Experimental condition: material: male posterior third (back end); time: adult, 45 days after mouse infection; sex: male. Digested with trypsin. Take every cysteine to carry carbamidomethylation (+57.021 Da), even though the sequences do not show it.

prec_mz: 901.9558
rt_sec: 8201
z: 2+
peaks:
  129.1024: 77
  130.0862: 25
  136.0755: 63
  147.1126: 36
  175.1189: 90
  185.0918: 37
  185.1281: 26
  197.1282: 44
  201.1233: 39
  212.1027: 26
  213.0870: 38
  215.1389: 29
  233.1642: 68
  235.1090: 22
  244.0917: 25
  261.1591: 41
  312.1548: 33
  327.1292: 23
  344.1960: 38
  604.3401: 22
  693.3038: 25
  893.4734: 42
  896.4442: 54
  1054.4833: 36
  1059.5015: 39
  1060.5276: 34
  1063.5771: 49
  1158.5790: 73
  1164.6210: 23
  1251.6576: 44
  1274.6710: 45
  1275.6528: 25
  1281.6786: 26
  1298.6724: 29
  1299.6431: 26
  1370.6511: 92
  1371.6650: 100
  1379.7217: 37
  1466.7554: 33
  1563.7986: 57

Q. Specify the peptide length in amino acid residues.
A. 15 amino acid residues.

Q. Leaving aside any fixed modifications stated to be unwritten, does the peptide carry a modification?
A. No modifications to list.

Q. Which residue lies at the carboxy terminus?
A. R, arginine.

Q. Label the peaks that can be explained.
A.
136.0755: imm(Y)
175.1189: y1+
233.1642: a2+
261.1591: b2+
312.1548: internal PDV
344.1960: b3-H2O+
604.3401: y5+
896.4442: y7+
1059.5015: y8+
1158.5790: y9+
1370.6511: y11+
1371.6650: y11+ iso1

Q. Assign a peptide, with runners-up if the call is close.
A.
1. FITAPDVYYETLSQR [0.99]

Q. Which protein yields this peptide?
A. Putative 4-hydroxyphenylpyruvate dioxygenase (A0A5K4E9B3), residues 304 to 318 (other genes whose proteins hold it: 2).

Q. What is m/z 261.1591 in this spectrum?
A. The ion b2+ gives the peak at m/z 261.1591; it corresponds to the first 2 residues (FI), charge 1+.

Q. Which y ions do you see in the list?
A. y1, y5, y7, y8, y9 and y11.